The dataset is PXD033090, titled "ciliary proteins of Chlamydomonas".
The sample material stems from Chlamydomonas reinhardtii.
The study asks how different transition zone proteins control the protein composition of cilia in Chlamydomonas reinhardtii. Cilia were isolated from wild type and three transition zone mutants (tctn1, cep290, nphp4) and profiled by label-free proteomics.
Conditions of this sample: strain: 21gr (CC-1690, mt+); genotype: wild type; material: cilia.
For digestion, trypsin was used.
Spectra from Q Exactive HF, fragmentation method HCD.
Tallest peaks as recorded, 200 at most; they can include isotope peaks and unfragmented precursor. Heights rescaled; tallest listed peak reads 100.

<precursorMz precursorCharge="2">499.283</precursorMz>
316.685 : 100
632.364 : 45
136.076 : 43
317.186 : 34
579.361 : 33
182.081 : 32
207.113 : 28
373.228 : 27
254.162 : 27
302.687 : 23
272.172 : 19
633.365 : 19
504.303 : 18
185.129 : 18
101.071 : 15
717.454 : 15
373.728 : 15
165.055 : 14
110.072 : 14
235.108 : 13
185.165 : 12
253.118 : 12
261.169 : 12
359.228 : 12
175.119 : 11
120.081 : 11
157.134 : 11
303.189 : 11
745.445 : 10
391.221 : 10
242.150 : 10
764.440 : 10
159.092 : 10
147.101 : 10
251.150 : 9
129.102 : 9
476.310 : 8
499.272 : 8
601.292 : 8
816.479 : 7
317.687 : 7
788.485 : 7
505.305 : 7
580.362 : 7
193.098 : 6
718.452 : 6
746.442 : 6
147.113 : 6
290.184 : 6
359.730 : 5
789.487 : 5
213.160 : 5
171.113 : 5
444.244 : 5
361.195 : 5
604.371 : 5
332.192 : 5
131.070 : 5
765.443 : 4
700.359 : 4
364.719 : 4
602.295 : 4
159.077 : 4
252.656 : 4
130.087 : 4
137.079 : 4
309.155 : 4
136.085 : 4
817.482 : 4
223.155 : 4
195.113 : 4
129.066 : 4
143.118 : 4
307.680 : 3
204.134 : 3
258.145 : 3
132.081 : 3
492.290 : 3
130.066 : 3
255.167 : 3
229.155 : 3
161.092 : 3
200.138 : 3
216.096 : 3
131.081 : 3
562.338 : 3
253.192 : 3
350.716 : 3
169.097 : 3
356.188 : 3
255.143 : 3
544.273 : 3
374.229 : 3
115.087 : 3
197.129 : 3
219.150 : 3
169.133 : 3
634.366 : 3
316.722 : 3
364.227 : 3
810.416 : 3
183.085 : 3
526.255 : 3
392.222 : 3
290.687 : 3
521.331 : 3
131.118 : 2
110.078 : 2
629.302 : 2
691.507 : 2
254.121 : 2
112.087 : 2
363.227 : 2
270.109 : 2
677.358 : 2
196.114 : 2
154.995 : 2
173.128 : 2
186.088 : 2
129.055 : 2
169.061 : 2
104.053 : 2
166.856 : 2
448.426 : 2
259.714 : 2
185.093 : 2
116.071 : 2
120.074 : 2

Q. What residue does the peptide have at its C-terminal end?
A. Tyrosine, symbol Y.

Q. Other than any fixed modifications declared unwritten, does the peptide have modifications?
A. No reportable modification.

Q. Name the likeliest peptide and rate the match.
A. RPHLQLAY - 95%

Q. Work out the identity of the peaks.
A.
- imm(Q), 101.071
- imm(H), 110.072
- imm(R-17), 112.087
- imm(Y), 136.076
- imm(Y) 13C, 137.079
- LA-28 internal, 157.134
- y1, 182.081
- y1 13C, 183.085
- LA internal, 185.129
- HL-28 internal, 223.155
- y2-18, 235.108
- LQ internal, 242.150
- HL internal, 251.150
- b4^2, 252.656
- y2, 253.118
- y2 13C, 254.121
- b2, 254.162
- b2 13C, 255.167
- b5-18^2, 307.680
- b5^2, 316.685
- b5^2 13C, 317.186
- b5^2 13C2, 317.687
- a3, 363.227
- b6-18^2, 364.227
- b6^2, 373.228
- b6^2 13C, 373.728
- b6^2 13C2, 374.229
- b3, 391.221
- b3 13C, 392.222
- a4, 476.310
- HLQL internal, 492.290
- b4, 504.303
- b4 13C, 505.305
- a5, 604.371
- b5, 632.364
- b5 13C, 633.365
- b5 13C2, 634.366
- a6, 717.454
- a6 13C, 718.452
- b6, 745.445
- a7, 788.485
- a7 13C, 789.487
- b7, 816.479
- b7 13C, 817.482

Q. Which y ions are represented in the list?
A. y1 and y2.

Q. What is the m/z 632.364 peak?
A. The peak at m/z 632.364 comes from b5, that is, the first 5 residues (RPHLQ), charge 1+.

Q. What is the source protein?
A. Uncharacterized protein (CHLRE_14g624900v5, A8IUF4), residues 497 to 504.

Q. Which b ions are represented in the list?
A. b2, b3, b4, b5, b6 and b7.